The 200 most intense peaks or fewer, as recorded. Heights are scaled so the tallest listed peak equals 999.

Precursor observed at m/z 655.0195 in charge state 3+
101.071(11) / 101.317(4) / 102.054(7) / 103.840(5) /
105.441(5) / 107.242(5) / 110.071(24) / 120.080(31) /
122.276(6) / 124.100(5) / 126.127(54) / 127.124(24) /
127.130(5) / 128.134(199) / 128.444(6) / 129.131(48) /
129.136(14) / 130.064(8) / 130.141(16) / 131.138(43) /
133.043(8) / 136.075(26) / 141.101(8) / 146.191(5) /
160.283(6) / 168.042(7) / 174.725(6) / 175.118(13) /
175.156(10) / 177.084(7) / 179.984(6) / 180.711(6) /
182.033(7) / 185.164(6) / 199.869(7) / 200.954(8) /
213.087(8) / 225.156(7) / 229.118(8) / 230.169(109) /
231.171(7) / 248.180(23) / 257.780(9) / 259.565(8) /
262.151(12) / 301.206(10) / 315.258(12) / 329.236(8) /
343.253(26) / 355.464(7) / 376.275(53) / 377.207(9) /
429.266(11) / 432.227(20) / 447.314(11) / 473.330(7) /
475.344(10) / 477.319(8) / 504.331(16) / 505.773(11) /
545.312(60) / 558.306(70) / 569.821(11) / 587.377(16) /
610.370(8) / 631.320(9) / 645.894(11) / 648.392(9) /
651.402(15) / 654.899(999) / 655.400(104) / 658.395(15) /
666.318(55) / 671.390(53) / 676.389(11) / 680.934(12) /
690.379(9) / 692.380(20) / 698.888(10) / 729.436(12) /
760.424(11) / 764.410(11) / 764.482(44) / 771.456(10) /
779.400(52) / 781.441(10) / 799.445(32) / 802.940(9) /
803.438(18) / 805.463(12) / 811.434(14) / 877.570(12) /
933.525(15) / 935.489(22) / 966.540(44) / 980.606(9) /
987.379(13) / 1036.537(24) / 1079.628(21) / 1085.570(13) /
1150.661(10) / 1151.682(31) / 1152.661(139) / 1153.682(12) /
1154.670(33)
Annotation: 175.12 [y1], 262.15 [y2], 666.32 [y6], 779.40 [y7], 935.49 [y9], 1036.54 [y10], 301.21 [b1], 429.27 [b2], 558.31 [b3], 671.39 [b4], 799.45 [b5], 1085.57 [b8], 781.44 [b5-H2O], 771.46 [a5], 101.07 [imm. Q], 102.05 [imm. E], 120.08 [imm. F], 230.17 [whole tag], 126.13 [reporter ion], 127.12 [reporter ion], 127.13 [reporter ion], 128.13 [reporter ion], 129.13 [reporter ion], 129.14 [reporter ion], 130.14 [reporter ion], 131.14 [reporter ion], 231.17 [whole tag isotope]
Putative peptide: [TMT6plex]-AQELQQTGVLGAFESR (0.99)
Chemical formula: C82[13C]4H140N23[15N]O28
Monoisotopic mass: 1962.0373 Da
Matched intensity: 30%
Cleavages seen: 12 of 15
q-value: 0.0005
Protein: Laminin subunit beta 2 (LAMB2, A0ABI8ASV9)
Residues: 1218-1233
Protein's organism: Felis catus
Observed mass: 1962.037 Da
Order not fixed by the main ion series: G11-E14

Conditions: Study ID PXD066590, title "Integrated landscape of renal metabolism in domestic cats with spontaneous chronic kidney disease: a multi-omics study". Sample from Felis catus. Conditions of this sample: material: kidney medulla. The protease here was trypsin. Instrument used: Orbitrap Fusion Lumos.